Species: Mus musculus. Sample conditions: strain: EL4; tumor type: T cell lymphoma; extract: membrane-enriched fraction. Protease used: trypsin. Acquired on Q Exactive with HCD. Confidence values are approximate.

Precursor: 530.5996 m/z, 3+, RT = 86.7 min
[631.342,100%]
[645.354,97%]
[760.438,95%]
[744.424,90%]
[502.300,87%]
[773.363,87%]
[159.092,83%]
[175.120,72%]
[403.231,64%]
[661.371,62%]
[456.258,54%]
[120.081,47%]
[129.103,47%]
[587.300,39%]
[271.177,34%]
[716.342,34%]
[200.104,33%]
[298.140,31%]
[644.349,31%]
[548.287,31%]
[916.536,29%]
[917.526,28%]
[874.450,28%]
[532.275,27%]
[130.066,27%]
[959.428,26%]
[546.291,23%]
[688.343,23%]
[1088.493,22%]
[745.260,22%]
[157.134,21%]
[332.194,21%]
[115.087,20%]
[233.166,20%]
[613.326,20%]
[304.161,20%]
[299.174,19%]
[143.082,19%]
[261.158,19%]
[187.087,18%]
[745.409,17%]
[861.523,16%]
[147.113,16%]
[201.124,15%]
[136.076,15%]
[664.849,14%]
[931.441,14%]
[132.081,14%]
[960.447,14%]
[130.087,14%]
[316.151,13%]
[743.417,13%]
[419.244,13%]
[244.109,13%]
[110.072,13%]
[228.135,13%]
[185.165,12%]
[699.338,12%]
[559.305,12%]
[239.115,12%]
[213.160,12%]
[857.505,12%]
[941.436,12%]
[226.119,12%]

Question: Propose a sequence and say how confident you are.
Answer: RGLEMEGWEVVER [very high, 99%]

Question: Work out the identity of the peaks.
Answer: W immonium (159.092); y(1) (175.120); y(2) (304.161); y(3) (403.231); b(4) (456.258); y(4) (502.300); a(5) (559.305); b(5) (587.300); y(5)-H2O (613.326); y(5) (631.342); a(6) (688.343); b(12)-H2O 2+ (699.338); b(6) (716.342); b(7) (773.363); y(7) (874.450); b(8)-H2O (941.436); b(9) (1088.493)

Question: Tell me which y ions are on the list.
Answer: y1, y2, y3, y4, y5 and y7.

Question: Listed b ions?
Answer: b4, b5, b6, b7 and b9.

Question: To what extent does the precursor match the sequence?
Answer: Error in ppm: +6.4 (calculated m/z 530.5962).

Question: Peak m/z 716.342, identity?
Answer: The peak at m/z 716.342 belongs to b(6), i.e. the first 6 residues (RGLEME), charge 1+.